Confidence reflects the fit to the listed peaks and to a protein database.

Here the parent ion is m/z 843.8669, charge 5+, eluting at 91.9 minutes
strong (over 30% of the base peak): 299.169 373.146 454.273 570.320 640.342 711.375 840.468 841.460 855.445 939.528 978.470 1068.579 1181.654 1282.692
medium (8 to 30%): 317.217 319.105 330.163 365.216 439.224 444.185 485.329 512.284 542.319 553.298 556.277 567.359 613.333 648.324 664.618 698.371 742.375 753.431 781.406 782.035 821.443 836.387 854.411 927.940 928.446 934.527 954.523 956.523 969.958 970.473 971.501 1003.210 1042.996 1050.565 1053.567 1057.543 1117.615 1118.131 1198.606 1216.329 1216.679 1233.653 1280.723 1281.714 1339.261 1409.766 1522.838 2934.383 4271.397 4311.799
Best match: NALTGLPPGLFQASATLDTLVLKENQLEVLEVSWLHGLK
Conf.: very likely
Formula: C193H312N48O57
Calculated mass: 4214.2991 Da
Precursor mass error: -0.2 ppm
Organism: Homo sapiens
Stretches of unproven order: N1-L3, T4-L6, P7-G9, F11-L20, V21-Q26, G37-K39
Fragment matches: 299.169: b3 | 317.217: y3 | 330.163: int(TLD) | 365.216: int(GLPP) | 439.224: b5-H2O | 454.273: y4 | 512.284: int(PPGLF) | 553.298: b6-NH3 | 567.359: y5 | 570.320: b6 | 640.342: int(PPGLFQ) | 753.431: y6 | 821.443: b9 | 840.468: y7 | 934.527: b10 | 939.528: y8 | 1050.565: y9-H2O | 1068.579: y9 | 1117.615: y19 2+ | 1181.654: y10 | 1280.723: y11 | 1409.766: y12 | 1522.838: y13

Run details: The sample under study is from Homo sapiens. Sample details: material: urine; method: MStern blot, Q Exactive, 75 min gradient, DDA. Enzyme used for proteolysis: trypsin. Which fragmentation method? HCD.